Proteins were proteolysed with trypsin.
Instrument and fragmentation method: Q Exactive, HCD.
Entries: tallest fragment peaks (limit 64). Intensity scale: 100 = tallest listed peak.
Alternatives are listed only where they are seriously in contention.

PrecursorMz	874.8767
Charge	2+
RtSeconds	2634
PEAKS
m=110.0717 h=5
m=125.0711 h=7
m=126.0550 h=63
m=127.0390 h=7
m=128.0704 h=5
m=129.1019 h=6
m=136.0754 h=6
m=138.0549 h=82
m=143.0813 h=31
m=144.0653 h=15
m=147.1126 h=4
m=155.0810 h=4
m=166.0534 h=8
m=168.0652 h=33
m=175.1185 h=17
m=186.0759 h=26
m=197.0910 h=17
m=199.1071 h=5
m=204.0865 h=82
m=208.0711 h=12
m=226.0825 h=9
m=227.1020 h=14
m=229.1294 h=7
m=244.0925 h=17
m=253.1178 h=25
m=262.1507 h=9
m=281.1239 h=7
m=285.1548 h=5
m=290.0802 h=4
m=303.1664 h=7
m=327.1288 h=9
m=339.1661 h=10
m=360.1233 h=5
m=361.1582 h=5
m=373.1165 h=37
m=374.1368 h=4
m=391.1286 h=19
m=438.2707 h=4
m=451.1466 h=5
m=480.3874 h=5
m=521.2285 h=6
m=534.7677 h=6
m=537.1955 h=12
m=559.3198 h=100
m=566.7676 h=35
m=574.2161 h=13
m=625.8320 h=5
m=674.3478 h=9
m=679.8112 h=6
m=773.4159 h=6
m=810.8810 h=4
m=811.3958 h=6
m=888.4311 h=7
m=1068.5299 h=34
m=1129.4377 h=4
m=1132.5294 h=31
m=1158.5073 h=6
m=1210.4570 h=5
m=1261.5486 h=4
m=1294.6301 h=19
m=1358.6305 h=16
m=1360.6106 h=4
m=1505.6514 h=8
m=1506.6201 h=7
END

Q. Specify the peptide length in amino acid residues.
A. Its length is 15 residues.

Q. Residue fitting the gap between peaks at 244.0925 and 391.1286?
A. The gap equals 147.0361 and corresponds to methionine (M) with oxidation, which has a residue mass of 147.0354.

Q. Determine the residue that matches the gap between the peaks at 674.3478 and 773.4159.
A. Taking the difference yields 99.0681, in agreement with valine (V), residue mass 99.0684.

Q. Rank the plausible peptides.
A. ENM(ox)PEPM(ox)DVDPSLSR
Assignment confidence: secure

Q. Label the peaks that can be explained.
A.
- 175.1185: y_1
- 226.0825: b_2-H2O
- 244.0925: b_2
- 262.1507: y_2
- 327.1288: b_3-CH4SO
- 360.1233: internal-PM(ox)D
- 373.1165: b_3-H2O
- 374.1368: internal-M(ox)PE
- 391.1286: b_3
- 534.7677: y_10-CH4SO 2+
- 559.3198: y_5
- 566.7676: y_10 2+
- 574.2161: internal-PM(ox)DVD
- 674.3478: y_6
- 679.8112: y_12 2+
- 773.4159: y_7
- 888.4311: y_8
- 1068.5299: y_10-CH4SO
- 1132.5294: y_10
- 1294.6301: y_12-CH4SO
- 1358.6305: y_12
- 1505.6514: y_13

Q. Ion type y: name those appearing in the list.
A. y1, y2, y5, y6, y7, y8, y10, y12 and y13.

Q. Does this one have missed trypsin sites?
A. Count: 0.

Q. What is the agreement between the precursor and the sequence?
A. The error is -0.3 ppm relative to the theoretical m/z of 874.8769.

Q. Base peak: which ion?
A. Ion: y_5. m/z: 559.3198. Corresponds to the last 5 residues (PSLSR), charge 1+.